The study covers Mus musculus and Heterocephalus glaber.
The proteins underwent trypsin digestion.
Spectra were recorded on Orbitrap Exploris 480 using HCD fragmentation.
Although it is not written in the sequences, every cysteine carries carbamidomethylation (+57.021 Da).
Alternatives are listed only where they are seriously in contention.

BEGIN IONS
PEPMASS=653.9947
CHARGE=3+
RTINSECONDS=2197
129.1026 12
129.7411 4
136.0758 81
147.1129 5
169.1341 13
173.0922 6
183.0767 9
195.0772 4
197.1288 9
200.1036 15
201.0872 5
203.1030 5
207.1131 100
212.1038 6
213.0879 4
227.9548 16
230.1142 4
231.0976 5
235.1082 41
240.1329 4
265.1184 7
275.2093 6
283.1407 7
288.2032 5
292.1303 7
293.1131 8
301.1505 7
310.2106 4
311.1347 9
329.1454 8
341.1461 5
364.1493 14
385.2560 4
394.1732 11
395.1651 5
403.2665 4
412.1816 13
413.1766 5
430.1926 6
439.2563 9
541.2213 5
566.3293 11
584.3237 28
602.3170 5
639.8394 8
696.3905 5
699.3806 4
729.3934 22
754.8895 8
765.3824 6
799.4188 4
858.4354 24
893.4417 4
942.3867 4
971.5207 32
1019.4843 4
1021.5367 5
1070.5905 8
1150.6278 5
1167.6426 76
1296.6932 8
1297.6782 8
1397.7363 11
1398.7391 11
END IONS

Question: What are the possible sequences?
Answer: AYEAQTEPVLEYYQKK
Chance of being right: 99%

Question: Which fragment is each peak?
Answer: 129.1026 (y1-H2O) | 136.0758 (Y immonium) | 147.1129 (y1) | 169.1341 (PV-CO internal) | 173.0922 (EA-CO internal) | 183.0767 (EA-H2O internal) | 197.1288 (PV internal) | 200.1036 (AQ internal) | 201.0872 (EA internal) | 203.1030 (TE-CO internal) | 207.1131 (a2) | 212.1038 (QT-H2O internal) | 213.0879 (TE-H2O internal) | 230.1142 (QT internal) | 231.0976 (TE internal) | 235.1082 (b2) | 265.1184 (YE-CO internal) | 275.2093 (y2) | 283.1407 (AQT-H2O internal) | 292.1303 (YQ internal) | 293.1131 (YE internal) | 301.1505 (AQT internal) | 310.2106 (PVL internal) | 311.1347 (EAQ-H2O internal) | 329.1454 (EAQ internal) | 364.1493 (b3) | 385.2560 (y3-H2O) | 403.2665 (y3) | 430.1926 (EAQT internal) | 439.2563 (EPVL internal) | 566.3293 (y4) | 584.3237 (y9++) | 602.3170 (PVLEY internal) | 639.8394 (y10-H2O++) | 729.3934 (y5) | 754.8895 (y12-NH3++) | 765.3824 (PVLEYY internal) | 858.4354 (y6) | 971.5207 (y7) | 1070.5905 (y8) | 1167.6426 (y9) | 1296.6932 (y10) | 1397.7363 (y11) | 1398.7391 (y11 isotope)

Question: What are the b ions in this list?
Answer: b2 and b3.

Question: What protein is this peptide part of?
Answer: GTP:AMP phosphotransferase AK3, mitochondrial (Ak3, A0AAX6NW47, Heterocephalus glaber), residues 175 to 190; number of other genes with the same peptide: 1.

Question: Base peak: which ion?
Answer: The signal at m/z 207.1131 is annotated a2: the first 2 residues (AY), charge 1+, minus CO.